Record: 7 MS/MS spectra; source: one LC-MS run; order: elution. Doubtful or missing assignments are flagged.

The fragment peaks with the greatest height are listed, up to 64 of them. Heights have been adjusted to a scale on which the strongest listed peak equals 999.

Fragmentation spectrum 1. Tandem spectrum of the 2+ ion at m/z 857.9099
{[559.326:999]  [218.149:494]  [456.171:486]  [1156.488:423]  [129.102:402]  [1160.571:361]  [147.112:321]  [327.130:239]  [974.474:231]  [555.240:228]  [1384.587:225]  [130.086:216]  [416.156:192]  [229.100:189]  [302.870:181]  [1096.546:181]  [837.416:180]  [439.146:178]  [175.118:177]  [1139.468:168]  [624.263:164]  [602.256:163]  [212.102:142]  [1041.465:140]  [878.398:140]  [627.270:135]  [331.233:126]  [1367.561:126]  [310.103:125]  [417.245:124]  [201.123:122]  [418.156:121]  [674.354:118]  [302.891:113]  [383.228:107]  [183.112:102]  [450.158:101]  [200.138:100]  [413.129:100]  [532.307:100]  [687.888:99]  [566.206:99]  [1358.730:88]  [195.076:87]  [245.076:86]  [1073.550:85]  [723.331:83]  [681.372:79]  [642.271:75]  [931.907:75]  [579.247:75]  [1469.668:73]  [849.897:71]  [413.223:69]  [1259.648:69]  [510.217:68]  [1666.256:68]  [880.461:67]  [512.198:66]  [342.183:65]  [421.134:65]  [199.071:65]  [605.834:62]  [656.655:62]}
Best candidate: (+26.02)-QGDEVSVHYDPMIAK
Chance of being right: 0.90
Bond coverage: 13 of 14; Observed mass: 1713.805 Da
Fragment annotation:
{[559.326:999][y5]  [218.149:494][y2]  [456.171:486][b4]  [1156.488:423][b10]  [129.102:402][y1-H2O]  [1160.571:361][y10]  [147.112:321][y1]  [327.130:239][b3]  [974.474:231][y8]  [555.240:228][b5]  [1384.587:225][b12]  [130.086:216][y1-NH3]  [416.156:192][internal HYD]  [229.100:189][internal PM]  [302.870:181][unassigned]  [1096.546:181][unassigned]  [837.416:180][y7]  [439.146:178][b4-NH3]  [175.118:177][unassigned]  [1139.468:168][b10-NH3]  [624.263:164][b6-H2O]  [602.256:163][unassigned]  [212.102:142][b2]  [1041.465:140][b9]  [878.398:140][b8]  [627.270:135][b11 2+]  [331.233:126][y3]  [1367.561:126][b12-NH3]  [310.103:125][b3-NH3]  [417.245:124][unassigned]  [201.123:122][y2-NH3]  [418.156:121][unassigned]  [674.354:118][y6]  [302.891:113][unassigned]  [383.228:107][unassigned]  [183.112:102][unassigned]  [450.158:101][unassigned]  [200.138:100][y2-H2O]  [413.129:100][unassigned]  [532.307:100][unassigned]  [687.888:99][unassigned]  [566.206:99][unassigned]  [1358.730:88][unassigned]  [195.076:87][b2-NH3]  [245.076:86][internal DE]  [1073.550:85][y9]  [723.331:83][b7-H2O]  [681.372:79][unassigned]  [642.271:75][b6]  [931.907:75][unassigned]  [579.247:75][unassigned]  [1469.668:73][unassigned]  [849.897:71][unassigned]  [413.223:69][internal PMIA]  [1259.648:69][y11]  [510.217:68][unassigned]  [1666.256:68][unassigned]  [880.461:67][unassigned]  [512.198:66][unassigned]  [342.183:65][internal PMI]  [421.134:65][unassigned]  [199.071:65][unassigned]  [605.834:62][unassigned]  [656.655:62][unassigned]}

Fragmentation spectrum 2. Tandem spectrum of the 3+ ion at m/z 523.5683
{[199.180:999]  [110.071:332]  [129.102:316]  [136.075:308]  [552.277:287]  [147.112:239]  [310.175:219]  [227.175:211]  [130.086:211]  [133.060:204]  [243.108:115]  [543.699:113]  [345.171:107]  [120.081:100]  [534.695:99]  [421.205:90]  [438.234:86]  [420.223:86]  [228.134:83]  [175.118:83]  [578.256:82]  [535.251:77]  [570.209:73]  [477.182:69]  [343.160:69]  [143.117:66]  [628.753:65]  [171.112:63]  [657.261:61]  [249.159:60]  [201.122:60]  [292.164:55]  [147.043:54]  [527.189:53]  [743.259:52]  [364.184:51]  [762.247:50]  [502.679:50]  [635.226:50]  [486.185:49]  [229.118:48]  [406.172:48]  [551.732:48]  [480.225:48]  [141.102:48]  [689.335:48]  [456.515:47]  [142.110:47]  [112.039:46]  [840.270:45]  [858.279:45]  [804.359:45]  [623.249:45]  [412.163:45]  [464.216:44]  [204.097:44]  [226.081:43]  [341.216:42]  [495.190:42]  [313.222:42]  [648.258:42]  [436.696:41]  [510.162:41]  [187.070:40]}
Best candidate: LLGSLDIDHNQYK, carrying an iron(III) ion in place of three protons (+52.911 Da) at an undetermined site
Chance of being right: 0.90
Observed mass: 1567.683 Da
Fragment annotation:
{[199.180:999][a2]  [110.071:332][imm. H]  [129.102:316][y1-H2O]  [136.075:308][imm. Y]  [552.277:287][y4]  [147.112:239][y1]  [310.175:219][y2]  [227.175:211][b2]  [130.086:211][y1-NH3]  [133.060:204][unassigned]  [243.108:115][internal NQ]  [543.699:113][unassigned]  [345.171:107][y5 2+]  [120.081:100][unassigned]  [534.695:99][unassigned]  [421.205:90][y3-NH3]  [438.234:86][y3]  [420.223:86][y3-H2O]  [228.134:83][unassigned]  [175.118:83][unassigned]  [578.256:82][unassigned]  [535.251:77][y4-NH3]  [570.209:73][unassigned]  [477.182:69][unassigned]  [343.160:69][unassigned]  [143.117:66][internal LG-CO]  [628.753:65][unassigned]  [171.112:63][internal LG]  [657.261:61][unassigned]  [249.159:60][unassigned]  [201.122:60][internal SL]  [292.164:55][y2-H2O]  [147.043:54][unassigned]  [527.189:53][unassigned]  [743.259:52][unassigned]  [364.184:51][unassigned]  [762.247:50][unassigned]  [502.679:50][unassigned]  [635.226:50][unassigned]  [486.185:49][unassigned]  [229.118:48][internal ID]  [406.172:48][internal NQY]  [551.732:48][unassigned]  [480.225:48][unassigned]  [141.102:48][unassigned]  [689.335:48][y5]  [456.515:47][unassigned]  [142.110:47][unassigned]  [112.039:46][unassigned]  [840.270:45][unassigned]  [858.279:45][unassigned]  [804.359:45][y6]  [623.249:45][unassigned]  [412.163:45][unassigned]  [464.216:44][unassigned]  [204.097:44][unassigned]  [226.081:43][unassigned]  [341.216:42][unassigned]  [495.190:42][internal DHNQ]  [313.222:42][unassigned]  [648.258:42][unassigned]  [436.696:41][unassigned]  [510.162:41][unassigned]  [187.070:40][unassigned]}

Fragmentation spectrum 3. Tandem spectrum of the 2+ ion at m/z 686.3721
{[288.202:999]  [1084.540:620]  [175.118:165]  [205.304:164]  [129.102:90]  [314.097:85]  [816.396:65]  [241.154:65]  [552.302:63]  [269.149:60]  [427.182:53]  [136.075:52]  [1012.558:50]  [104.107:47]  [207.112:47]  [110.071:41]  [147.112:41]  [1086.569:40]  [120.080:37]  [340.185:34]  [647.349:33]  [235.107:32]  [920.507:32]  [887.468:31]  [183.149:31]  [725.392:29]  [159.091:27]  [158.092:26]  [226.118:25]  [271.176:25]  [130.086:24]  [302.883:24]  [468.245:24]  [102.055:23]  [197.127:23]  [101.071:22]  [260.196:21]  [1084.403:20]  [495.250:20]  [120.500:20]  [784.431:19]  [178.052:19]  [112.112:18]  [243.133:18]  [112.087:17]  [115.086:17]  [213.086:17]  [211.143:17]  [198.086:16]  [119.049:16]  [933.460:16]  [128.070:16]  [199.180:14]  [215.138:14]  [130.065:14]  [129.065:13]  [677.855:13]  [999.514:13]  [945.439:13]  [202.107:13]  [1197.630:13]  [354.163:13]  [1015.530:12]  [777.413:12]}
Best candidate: (+26.02)-LEAQTRPFDIR
Chance of being right: 0.90
Bond coverage: 6 of 10; Observed mass: 1370.730 Da
Fragment annotation:
{[288.202:999][y2]  [1084.540:620][b9]  [175.118:165][y1]  [205.304:164][unassigned]  [129.102:90][unassigned]  [314.097:85][unassigned]  [816.396:65][unassigned]  [241.154:65][a2]  [552.302:63][y9 2+]  [269.149:60][b2]  [427.182:53][unassigned]  [136.075:52][unassigned]  [1012.558:50][unassigned]  [104.107:47][unassigned]  [207.112:47][unassigned]  [110.071:41][unassigned]  [147.112:41][unassigned]  [1086.569:40][y9-NH3]  [120.080:37][imm. F]  [340.185:34][b3]  [647.349:33][y5]  [235.107:32][unassigned]  [920.507:32][unassigned]  [887.468:31][y7-NH3]  [183.149:31][unassigned]  [725.392:29][b6]  [159.091:27][unassigned]  [158.092:26][y1-NH3]  [226.118:25][unassigned]  [271.176:25][y2-NH3]  [130.086:24][unassigned]  [302.883:24][unassigned]  [468.245:24][b4]  [102.055:23][imm. E]  [197.127:23][unassigned]  [101.071:22][imm. Q]  [260.196:21][unassigned]  [1084.403:20][unassigned]  [495.250:20][unassigned]  [120.500:20][unassigned]  [784.431:19][unassigned]  [178.052:19][unassigned]  [112.112:18][a1]  [243.133:18][unassigned]  [112.087:17][imm. R-NH3]  [115.086:17][unassigned]  [213.086:17][unassigned]  [211.143:17][unassigned]  [198.086:16][unassigned]  [119.049:16][unassigned]  [933.460:16][unassigned]  [128.070:16][unassigned]  [199.180:14][unassigned]  [215.138:14][unassigned]  [130.065:14][unassigned]  [129.065:13][unassigned]  [677.855:13][parent-NH3 2+]  [999.514:13][unassigned]  [945.439:13][unassigned]  [202.107:13][unassigned]  [1197.630:13][b10]  [354.163:13][unassigned]  [1015.530:12][y8-NH3]  [777.413:12][unassigned]}

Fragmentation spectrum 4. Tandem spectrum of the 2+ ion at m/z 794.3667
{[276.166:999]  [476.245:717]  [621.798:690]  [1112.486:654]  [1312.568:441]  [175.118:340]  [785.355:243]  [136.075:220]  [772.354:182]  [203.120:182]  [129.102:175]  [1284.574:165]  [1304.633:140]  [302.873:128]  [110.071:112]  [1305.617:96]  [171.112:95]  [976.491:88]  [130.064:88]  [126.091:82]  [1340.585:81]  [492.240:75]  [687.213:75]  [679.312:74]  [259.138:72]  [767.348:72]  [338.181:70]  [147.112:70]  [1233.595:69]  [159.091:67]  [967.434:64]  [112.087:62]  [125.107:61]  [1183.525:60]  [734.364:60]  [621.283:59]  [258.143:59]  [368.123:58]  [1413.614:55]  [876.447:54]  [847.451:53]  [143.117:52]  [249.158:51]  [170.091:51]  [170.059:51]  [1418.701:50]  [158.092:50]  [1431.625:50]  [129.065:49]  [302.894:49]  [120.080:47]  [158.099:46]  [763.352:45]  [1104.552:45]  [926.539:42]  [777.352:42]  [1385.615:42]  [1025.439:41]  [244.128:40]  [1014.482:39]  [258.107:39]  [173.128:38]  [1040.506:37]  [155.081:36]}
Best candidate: not identified
Observed mass: 1586.719 Da

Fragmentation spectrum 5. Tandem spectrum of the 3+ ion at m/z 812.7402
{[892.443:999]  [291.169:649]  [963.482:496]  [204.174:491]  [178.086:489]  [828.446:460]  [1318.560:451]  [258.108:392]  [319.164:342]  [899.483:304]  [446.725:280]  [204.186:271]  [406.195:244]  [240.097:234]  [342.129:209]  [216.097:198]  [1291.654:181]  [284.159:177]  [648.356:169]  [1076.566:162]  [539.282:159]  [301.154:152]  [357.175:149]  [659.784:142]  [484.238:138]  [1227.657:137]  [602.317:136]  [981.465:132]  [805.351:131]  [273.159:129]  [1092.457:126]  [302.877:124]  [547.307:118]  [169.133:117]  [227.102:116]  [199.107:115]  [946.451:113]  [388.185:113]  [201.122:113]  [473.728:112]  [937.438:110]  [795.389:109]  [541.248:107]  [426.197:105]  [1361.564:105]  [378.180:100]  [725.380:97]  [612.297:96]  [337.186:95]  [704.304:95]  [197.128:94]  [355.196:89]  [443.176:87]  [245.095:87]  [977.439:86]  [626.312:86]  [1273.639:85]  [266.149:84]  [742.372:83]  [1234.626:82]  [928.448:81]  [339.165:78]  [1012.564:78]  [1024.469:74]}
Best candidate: (+42.01)-YLSPVSAEGAQGGTIAPM(+15.99)TGTIEK
Chance of being right: 0.85
Bond coverage: 12 of 23; Observed mass: 2435.199 Da
Fragment annotation:
{[892.443:999][y8]  [291.169:649][a2]  [963.482:496][y9]  [204.174:491][unassigned]  [178.086:489][a1]  [828.446:460][y8-CH4SO]  [1318.560:451][unassigned]  [258.108:392][internal AEG]  [319.164:342][b2]  [899.483:304][y9-CH4SO]  [446.725:280][y8 2+]  [204.186:271][unassigned]  [406.195:244][b3]  [240.097:234][internal AEG-H2O]  [342.129:209][unassigned]  [216.097:198][internal GGT]  [1291.654:181][y13]  [284.159:177][internal SPV]  [648.356:169][y6]  [1076.566:162][y10]  [539.282:159][unassigned]  [301.154:152][b2-H2O]  [357.175:149][unassigned]  [659.784:142][unassigned]  [484.238:138][internal PVSAE]  [1227.657:137][y13-CH4SO]  [602.317:136][b5]  [981.465:132][unassigned]  [805.351:131][unassigned]  [273.159:129][unassigned]  [1092.457:126][unassigned]  [302.877:124][unassigned]  [547.307:118][y5]  [169.133:117][internal PV-CO]  [227.102:116][unassigned]  [199.107:115][unassigned]  [946.451:113][b9]  [388.185:113][b3-H2O]  [201.122:113][internal LS]  [473.728:112][y9-NH3 2+]  [937.438:110][unassigned]  [795.389:109][y7]  [541.248:107][unassigned]  [426.197:105][unassigned]  [1361.564:105][unassigned]  [378.180:100][unassigned]  [725.380:97][unassigned]  [612.297:96][unassigned]  [337.186:95][unassigned]  [704.304:95][unassigned]  [197.128:94][internal PV]  [355.196:89][internal PVSA]  [443.176:87][unassigned]  [245.095:87][internal PM(+15.99)]  [977.439:86][unassigned]  [626.312:86][unassigned]  [1273.639:85][y13-H2O]  [266.149:84][internal SPV-H2O]  [742.372:83][b7-H2O]  [1234.626:82][y12]  [928.448:81][b9-H2O]  [339.165:78][unassigned]  [1012.564:78][y10-CH4SO]  [1024.469:74][unassigned]}

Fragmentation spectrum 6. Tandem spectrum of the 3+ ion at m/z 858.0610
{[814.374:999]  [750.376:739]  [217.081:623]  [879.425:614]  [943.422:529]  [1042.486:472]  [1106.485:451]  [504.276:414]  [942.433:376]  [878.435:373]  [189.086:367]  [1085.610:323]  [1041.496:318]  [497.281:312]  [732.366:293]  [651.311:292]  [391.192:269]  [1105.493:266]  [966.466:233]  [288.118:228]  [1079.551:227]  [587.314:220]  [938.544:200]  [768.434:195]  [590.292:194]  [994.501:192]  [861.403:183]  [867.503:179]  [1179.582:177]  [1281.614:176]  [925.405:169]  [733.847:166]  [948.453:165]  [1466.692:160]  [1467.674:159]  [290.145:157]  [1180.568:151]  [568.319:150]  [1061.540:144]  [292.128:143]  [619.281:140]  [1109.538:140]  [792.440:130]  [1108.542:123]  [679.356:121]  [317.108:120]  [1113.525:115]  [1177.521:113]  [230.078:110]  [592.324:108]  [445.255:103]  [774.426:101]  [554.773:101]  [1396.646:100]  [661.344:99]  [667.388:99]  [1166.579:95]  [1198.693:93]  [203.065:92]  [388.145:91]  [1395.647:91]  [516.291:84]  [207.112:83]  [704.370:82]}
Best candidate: SEAPPHIFSISDNAYQ(+0.98)YM(+15.99)LTDR
Chance of being right: 0.60
Other candidates: SEAPPHIFSISDNAYQYM(+15.99)LTDR isolated at M+1 (0.30)
Either deamidation, or the instrument picked a heavier isotope.
Observed mass: 2571.161 Da
Fragment annotation for the first candidate:
{[814.374:999][y6]  [750.376:739][y6-CH4SO]  [217.081:623][b2]  [879.425:614][b8]  [943.422:529][y7]  [1042.486:472][y8-CH4SO]  [1106.485:451][y8]  [504.276:414][y4]  [942.433:376][unassigned]  [878.435:373][unassigned]  [189.086:367][a2]  [1085.610:323][unassigned]  [1041.496:318][unassigned]  [497.281:312][unassigned]  [732.366:293][b7]  [651.311:292][y5]  [391.192:269][y3]  [1105.493:266][unassigned]  [966.466:233][b9]  [288.118:228][b3]  [1079.551:227][b10]  [587.314:220][y5-CH4SO]  [938.544:200][unassigned]  [768.434:195][unassigned]  [590.292:194][unassigned]  [994.501:192][unassigned]  [861.403:183][unassigned]  [867.503:179][unassigned]  [1179.582:177][unassigned]  [1281.614:176][b12]  [925.405:169][y7-H2O]  [733.847:166][b14 2+]  [948.453:165][b9-H2O]  [1466.692:160][b14]  [1467.674:159][unassigned]  [290.145:157][y2]  [1180.568:151][unassigned]  [568.319:150][unassigned]  [1061.540:144][b10-H2O]  [292.128:143][unassigned]  [619.281:140][b6]  [1109.538:140][unassigned]  [792.440:130][unassigned]  [1108.542:123][unassigned]  [679.356:121][internal PPHIFS]  [317.108:120][internal SDN]  [1113.525:115][y9-CH4SO]  [1177.521:113][y9]  [230.078:110][internal DN]  [592.324:108][internal PPHIF]  [445.255:103][internal PPHI]  [774.426:101][unassigned]  [554.773:101][unassigned]  [1396.646:100][b13 M+1]  [661.344:99][unassigned]  [667.388:99][unassigned]  [1166.579:95][b11]  [1198.693:93][unassigned]  [203.065:92][internal SD]  [388.145:91][internal SDNA]  [1395.647:91][b13]  [516.291:84][unassigned]  [207.112:83][unassigned]  [704.370:82][a7]}

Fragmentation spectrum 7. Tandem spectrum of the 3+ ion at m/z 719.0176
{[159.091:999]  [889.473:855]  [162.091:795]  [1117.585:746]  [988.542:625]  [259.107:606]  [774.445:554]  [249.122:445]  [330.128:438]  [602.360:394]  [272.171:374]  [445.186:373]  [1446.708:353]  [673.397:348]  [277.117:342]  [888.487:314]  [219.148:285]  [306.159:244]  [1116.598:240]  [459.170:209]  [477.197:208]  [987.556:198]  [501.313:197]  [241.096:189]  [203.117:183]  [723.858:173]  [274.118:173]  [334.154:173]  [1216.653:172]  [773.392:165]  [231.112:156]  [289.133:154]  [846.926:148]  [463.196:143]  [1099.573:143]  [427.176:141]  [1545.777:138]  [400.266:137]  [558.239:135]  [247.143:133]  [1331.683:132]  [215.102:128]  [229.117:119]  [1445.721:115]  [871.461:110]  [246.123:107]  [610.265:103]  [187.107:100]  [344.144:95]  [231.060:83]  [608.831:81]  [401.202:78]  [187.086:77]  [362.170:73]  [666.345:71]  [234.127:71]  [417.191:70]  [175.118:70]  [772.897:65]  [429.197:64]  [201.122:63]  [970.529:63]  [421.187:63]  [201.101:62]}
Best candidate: YNFNADTNVELSLRK(+43.01)GDR
Chance of being right: 0.35
Observed mass: 2154.031 Da
Fragment annotation:
{[159.091:999][unassigned]  [889.473:855][unassigned]  [162.091:795][unassigned]  [1117.585:746][unassigned]  [988.542:625][unassigned]  [259.107:606][unassigned]  [774.445:554][unassigned]  [249.122:445][unassigned]  [330.128:438][unassigned]  [602.360:394][unassigned]  [272.171:374][unassigned]  [445.186:373][unassigned]  [1446.708:353][unassigned]  [673.397:348][unassigned]  [277.117:342][unassigned]  [888.487:314][unassigned]  [219.148:285][unassigned]  [306.159:244][unassigned]  [1116.598:240][y9]  [459.170:209][unassigned]  [477.197:208][unassigned]  [987.556:198][y8]  [501.313:197][unassigned]  [241.096:189][unassigned]  [203.117:183][unassigned]  [723.858:173][unassigned]  [274.118:173][unassigned]  [334.154:173][unassigned]  [1216.653:172][unassigned]  [773.392:165][y13 2+]  [231.112:156][unassigned]  [289.133:154][unassigned]  [846.926:148][unassigned]  [463.196:143][unassigned]  [1099.573:143][y9-NH3]  [427.176:141][unassigned]  [1545.777:138][y13]  [400.266:137][unassigned]  [558.239:135][unassigned]  [247.143:133][unassigned]  [1331.683:132][unassigned]  [215.102:128][unassigned]  [229.117:119][unassigned]  [1445.721:115][unassigned]  [871.461:110][unassigned]  [246.123:107][unassigned]  [610.265:103][unassigned]  [187.107:100][unassigned]  [344.144:95][unassigned]  [231.060:83][unassigned]  [608.831:81][unassigned]  [401.202:78][unassigned]  [187.086:77][unassigned]  [362.170:73][unassigned]  [666.345:71][unassigned]  [234.127:71][unassigned]  [417.191:70][unassigned]  [175.118:70][y1]  [772.897:65][unassigned]  [429.197:64][unassigned]  [201.122:63][unassigned]  [970.529:63][y8-NH3]  [421.187:63][unassigned]  [201.101:62][unassigned]}

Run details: Taxon: Mus musculus. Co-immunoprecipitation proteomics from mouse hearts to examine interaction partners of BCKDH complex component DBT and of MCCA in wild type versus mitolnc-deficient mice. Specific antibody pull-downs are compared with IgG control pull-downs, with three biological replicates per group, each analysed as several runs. Sample conditions: genotype: wild type; treatment: anti-MCCA antibody pull-down. The digesting enzyme was trypsin. The spectra come from Q Exactive, and fragmentation was by HCD.